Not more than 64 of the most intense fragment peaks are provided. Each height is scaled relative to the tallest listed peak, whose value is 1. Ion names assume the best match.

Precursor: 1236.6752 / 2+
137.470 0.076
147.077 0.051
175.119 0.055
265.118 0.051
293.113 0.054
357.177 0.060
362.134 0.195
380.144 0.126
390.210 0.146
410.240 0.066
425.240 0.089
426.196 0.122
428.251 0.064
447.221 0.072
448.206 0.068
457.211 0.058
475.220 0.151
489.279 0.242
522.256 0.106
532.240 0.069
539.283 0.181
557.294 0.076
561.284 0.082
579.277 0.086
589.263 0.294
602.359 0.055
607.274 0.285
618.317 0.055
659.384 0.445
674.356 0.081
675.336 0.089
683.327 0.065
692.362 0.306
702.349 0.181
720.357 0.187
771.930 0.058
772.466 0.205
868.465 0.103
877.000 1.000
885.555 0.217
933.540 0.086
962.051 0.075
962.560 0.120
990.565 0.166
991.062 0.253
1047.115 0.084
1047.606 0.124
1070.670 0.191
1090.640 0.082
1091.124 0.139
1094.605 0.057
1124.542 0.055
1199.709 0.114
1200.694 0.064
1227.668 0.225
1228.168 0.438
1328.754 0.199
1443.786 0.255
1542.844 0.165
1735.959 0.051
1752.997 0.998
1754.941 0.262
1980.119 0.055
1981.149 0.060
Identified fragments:
ion	m/z
y1	175.12
a2	265.12
b2	293.11
b3-H2O	362.13
b3	380.14
y3	390.21
internal PIVD	425.24
internal EGKL	428.25
b4-H2O	475.22
y4	489.28
b5-H2O	532.24
a6	579.28
b6-H2O	589.26
y5	602.36
b6	607.27
y6	659.38
internal PIVDEE	683.33
a7	692.36
b7-H2O	702.35
b7	720.36
y14^2	771.93
y7	772.47
y16^2	877.00
y8	885.56
y17^2	933.54
y18^2	962.05
y18^2+i	962.56
y19^2	990.57
y19^2+i	991.06
y20^2	1047.12
y10	1070.67
y11	1199.71
precursor-H2O^2	1227.67
precursor-NH3^2	1228.17
y12	1328.75
y13	1443.79
y14	1542.84
y16-NH3	1735.96
y16	1753.00
y19	1980.12
ID: EYSIGGIPIVDEEGKLIGIVTNR, almost certain, 99%
Modifications: none | Formula: C110H182N28O36 | Precursor mass error: +3.5 ppm | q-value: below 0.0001 | Species: Cellulophaga lytica | Order not fixed by the main ion series: E1-Y2, P8-I9, G14-K15, T21-N22

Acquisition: The study's record names Cellulophaga lytica and Pseudosulfitobacter pseudonitzschiae. Sample conditions: material: cells from agar colonies; medium: RMAR agar (1.2% agar). Protease used: trypsin. Run on Orbitrap Exploris 480, fragmented with HCD.